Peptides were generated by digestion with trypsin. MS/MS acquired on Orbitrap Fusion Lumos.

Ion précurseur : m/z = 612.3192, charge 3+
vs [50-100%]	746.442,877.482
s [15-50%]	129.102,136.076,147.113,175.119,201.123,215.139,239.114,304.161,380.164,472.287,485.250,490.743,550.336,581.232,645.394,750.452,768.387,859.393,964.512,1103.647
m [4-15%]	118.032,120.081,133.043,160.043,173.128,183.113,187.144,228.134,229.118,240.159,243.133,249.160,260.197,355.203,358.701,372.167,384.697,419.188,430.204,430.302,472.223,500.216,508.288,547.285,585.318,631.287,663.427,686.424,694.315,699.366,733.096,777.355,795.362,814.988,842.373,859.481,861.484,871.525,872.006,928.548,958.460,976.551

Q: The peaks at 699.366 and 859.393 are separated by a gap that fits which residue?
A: Subtraction gives 160.027, which matches the residue mass of cysteine (C) with carbamidomethylation (160.031).

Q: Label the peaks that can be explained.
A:
  147.113 y1 +K
  260.197 y2 +L
  187.144 y3++ +I
  430.302 y4 +G
  645.394 y6 +SQ
  746.442 y7 +T
  877.482 y8 +M
  976.551 y9 +V
  229.118 b2 +DL
  585.318 b5 +KLD
  699.366 b6 +N
  859.393 b7 +C(+57.02)
  430.204 b7++
  958.460 b8 +V
  129.102 y1-H2O
  842.373 b7-NH3
  694.315 b12-H2O++
  201.123 a2
  133.043 Imm-C(cam)

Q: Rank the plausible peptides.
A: DLKLDNC(+57.02)VMTSQGILK [99%]

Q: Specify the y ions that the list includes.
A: y1, y2, y3, y4, y6, y7, y8 and y9.